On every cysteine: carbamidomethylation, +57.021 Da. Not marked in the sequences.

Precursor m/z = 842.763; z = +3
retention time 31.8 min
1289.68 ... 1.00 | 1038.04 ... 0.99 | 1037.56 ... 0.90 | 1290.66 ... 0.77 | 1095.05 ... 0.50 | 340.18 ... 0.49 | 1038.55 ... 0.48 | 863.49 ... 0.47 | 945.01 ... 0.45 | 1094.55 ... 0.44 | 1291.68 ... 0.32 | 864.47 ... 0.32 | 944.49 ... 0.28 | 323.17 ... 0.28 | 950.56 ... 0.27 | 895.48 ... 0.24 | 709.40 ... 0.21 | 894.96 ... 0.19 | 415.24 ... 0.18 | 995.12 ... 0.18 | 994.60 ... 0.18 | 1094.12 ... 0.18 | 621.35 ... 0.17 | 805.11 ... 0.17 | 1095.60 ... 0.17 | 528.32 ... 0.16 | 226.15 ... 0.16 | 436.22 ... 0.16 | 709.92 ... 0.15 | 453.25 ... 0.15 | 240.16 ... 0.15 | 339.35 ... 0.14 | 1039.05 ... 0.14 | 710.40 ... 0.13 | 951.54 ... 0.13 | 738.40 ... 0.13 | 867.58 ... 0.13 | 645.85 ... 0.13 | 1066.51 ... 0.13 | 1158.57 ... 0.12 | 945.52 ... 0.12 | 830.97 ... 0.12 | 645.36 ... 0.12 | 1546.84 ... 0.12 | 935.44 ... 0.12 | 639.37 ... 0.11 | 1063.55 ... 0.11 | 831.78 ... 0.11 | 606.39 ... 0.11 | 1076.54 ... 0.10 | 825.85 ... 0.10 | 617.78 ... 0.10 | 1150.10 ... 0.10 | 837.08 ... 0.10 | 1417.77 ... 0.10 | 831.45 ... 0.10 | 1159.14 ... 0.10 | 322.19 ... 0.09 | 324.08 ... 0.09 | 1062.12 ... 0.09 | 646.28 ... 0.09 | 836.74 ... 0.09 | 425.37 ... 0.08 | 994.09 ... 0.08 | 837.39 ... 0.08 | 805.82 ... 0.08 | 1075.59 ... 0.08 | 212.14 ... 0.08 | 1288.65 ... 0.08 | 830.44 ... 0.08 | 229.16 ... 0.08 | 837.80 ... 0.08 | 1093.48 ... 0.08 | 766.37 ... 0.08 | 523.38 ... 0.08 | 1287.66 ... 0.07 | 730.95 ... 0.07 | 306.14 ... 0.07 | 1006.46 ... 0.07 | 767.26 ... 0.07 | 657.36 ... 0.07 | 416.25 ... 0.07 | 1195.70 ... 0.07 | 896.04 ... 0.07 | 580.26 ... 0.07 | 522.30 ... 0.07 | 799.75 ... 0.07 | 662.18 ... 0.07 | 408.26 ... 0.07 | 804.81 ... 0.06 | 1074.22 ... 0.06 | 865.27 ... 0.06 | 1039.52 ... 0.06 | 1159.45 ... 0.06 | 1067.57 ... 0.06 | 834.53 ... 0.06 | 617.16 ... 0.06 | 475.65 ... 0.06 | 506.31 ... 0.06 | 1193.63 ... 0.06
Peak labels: 580.26 y4; 766.37 y6; 863.49 y7; 950.56 y8; 1063.55 y9; 1289.68 y11; 645.36 y11²⁺; 1417.77 y12; 709.40 y12²⁺; 1546.84 y13; 830.44 y14²⁺; 894.96 y15²⁺; 944.49 y16²⁺; 994.09 y17²⁺; 1037.56 y18²⁺; 1094.55 y19²⁺; 1158.57 y20²⁺; 805.11 y21³⁺; 212.14 b2; 340.18 b3; 453.25 b4; 639.37 b6; 738.40 b7; 867.58 b8; 322.19 b3-H2O; 323.17 b3-NH3; 436.22 b4-NH3; 522.30 b5-H2O; 621.35 b6-H2O; 837.08 precursor-H2O³⁺; 864.47 y7 iso1; 951.54 y8 iso1; 1290.66 y11 iso1
Sequence: NPQISVVEIEKPELSPSVMCNR 0.99
Modified residues: only the fixed ones
Elemental formula: C107H180N30O36S2
Intensity explained: 47%
Backbone bonds with an ion: 16 of 21
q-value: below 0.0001
Observed mass: 2525.267 Da

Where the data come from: Species of origin: Nitrosopumilus maritimus SCM1. The sample: strain: SCM1; material: whole cells; medium: trace metal clean medium with 1 mM ammonia. The protein sample was treated with trypsin for digestion. For these measurements the instrument was Orbitrap Fusion. Fragment m/z values are accurate only to about 0.5.